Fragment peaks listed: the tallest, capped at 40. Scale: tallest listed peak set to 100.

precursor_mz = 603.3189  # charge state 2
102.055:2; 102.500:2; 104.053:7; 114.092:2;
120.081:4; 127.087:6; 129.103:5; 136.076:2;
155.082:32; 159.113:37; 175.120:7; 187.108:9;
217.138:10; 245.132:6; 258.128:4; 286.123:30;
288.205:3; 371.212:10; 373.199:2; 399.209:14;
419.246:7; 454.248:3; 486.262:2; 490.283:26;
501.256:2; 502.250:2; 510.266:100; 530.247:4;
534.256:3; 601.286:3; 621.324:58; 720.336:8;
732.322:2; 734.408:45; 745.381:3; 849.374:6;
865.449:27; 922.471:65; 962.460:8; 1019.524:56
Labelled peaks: 104.05 is immonium M, 127.09 is int(PG-CO), 155.08 is int(PG), 159.11 is a2, 175.12 is y1, 187.11 is b2, 217.14 is int(ML-CO), 245.13 is int(ML), 286.12 is int(PGM), 288.21 is y2, 399.21 is int(PGML), 419.25 is y3, 490.28 is y4, 510.27 is y9++, 530.25 is int(PGMLM), 601.29 is int(PGMLMA), 621.32 is y5, 734.41 is y6, 865.45 is y7, 922.47 is y8, 1019.52 is y9
Peptide call: SVPGMLMAMLR
Match confidence: 99%
Other possibilities: n/a
Modifications: none
Elemental formula: C51H92N14O13S3
Monoisotopic mass: 1204.6130 Da
Mass error: +8.5 ppm
Share of listed intensity explained: 89%
From protein: Dihydroxy-acid dehydratase (ilvD, Q725Q1)
Protein positions: 122-132
Species: Nitratidesulfovibrio vulgaris
Measured neutral mass: 1204.623 Da

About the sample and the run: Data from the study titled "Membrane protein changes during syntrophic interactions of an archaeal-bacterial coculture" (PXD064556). The study covers Nitratidesulfovibrio vulgaris str. Hildenborough and Methanococcus maripaludis S2. Recorded for this sample: material: whole cells; medium: CCMA medium, anaerobic, 37 °C; time: stationary phase. The enzyme used for digestion was trypsin. Note that the data were acquired on Orbitrap Exploris 480 with HCD fragmentation.